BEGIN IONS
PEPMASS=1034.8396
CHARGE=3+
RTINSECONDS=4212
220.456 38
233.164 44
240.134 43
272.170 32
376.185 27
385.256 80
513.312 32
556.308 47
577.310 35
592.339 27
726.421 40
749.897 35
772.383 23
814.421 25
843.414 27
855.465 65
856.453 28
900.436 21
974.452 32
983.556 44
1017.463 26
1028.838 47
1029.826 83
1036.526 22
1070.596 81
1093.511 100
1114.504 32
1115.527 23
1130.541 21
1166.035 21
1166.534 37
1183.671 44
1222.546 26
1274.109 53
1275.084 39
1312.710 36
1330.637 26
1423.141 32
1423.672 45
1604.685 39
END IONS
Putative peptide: KEGGALSEAMSLEGDEWELSKENVQPLR
Estimated probability: 99%
Modified residues: none
Formula: C132H212N36O48S
Matched intensity: 58%
Bonds covered: 16 of 27
Taxon: Homo sapiens
Peak identities: 240.134 is b2-H2O; 385.256 is y3; 513.312 is y4; 556.308 is b6; 592.339 is y10++; 726.421 is y6; 749.897 is y12++; 772.383 is b8; 814.421 is y13++; 843.414 is b9; 855.465 is y7; 900.436 is y15++; 974.452 is b10; 983.556 is y8; 1028.838 is precursor-H2O+++; 1070.596 is y9; 1115.527 is b21-H2O++; 1130.541 is y19++; 1183.671 is y10; 1274.109 is y22++; 1312.710 is y11; 1330.637 is y23++; 1604.685 is b16

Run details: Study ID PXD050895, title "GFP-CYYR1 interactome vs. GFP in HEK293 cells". Sample: Homo sapiens. Proteins were proteolysed with trypsin. Fragment spectra were generated by HCD and measured on Q Exactive HF-X.